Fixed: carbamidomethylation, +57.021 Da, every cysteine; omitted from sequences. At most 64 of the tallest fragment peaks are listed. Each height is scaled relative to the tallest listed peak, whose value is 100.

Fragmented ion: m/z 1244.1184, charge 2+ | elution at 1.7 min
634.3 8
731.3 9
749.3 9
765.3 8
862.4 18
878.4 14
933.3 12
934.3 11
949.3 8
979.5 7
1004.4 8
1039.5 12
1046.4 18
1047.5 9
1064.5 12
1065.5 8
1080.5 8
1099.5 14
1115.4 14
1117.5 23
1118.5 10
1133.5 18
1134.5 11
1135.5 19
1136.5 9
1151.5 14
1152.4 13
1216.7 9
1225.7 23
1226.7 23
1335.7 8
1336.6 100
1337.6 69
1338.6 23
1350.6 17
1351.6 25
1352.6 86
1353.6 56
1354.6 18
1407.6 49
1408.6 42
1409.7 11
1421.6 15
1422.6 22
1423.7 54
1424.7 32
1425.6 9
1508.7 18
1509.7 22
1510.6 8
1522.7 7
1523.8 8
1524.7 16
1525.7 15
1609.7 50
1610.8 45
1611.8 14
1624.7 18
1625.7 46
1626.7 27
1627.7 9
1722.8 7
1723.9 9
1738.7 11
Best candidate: none found

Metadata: Enzyme: trypsin. Instrument = LTQ Orbitrap Velos. MS2 resolution: low (0.5 m/z tolerance).